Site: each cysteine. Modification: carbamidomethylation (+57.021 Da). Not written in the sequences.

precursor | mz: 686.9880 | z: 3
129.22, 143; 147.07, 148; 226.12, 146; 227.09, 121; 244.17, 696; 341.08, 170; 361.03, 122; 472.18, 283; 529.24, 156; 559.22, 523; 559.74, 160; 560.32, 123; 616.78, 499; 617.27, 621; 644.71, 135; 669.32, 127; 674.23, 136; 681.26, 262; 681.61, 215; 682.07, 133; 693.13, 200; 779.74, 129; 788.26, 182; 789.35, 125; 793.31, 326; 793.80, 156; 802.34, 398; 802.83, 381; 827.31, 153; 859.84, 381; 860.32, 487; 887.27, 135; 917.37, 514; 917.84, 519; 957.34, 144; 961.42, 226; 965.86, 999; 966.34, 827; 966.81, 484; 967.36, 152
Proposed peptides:
1. KPDDQQDDRPENFLGER (very strong)
Formula: C85H131N27O33
Share of listed intensity explained: 45%
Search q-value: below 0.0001
Protein match: Uncharacterized protein (Tery_4120, Q10X96)
Order taken from the database: P10-F13, G15-R17
Marked peaks: 226.12 (b2); 341.08 (b3); 361.03 (y3); 472.18 (b8++ or y8-H2O++); 559.22 (y9++); 617.27 (y10++); 674.23 (y11++); 681.26 (precursor-H2O+++); 793.31 (b13++); 802.34 (y13++); 827.31 (b7); 860.32 (y14++); 917.84 (y15++); 961.42 (y8); 965.86 (y16++)

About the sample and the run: The sample analysed here came from Trichodesmium erythraeum IMS101. Conditions of this sample: strain: IMS101. The proteins were cleaved with trypsin. The mass spectrometer was Orbitrap Fusion. Fragment tolerance: 0.5 m/z.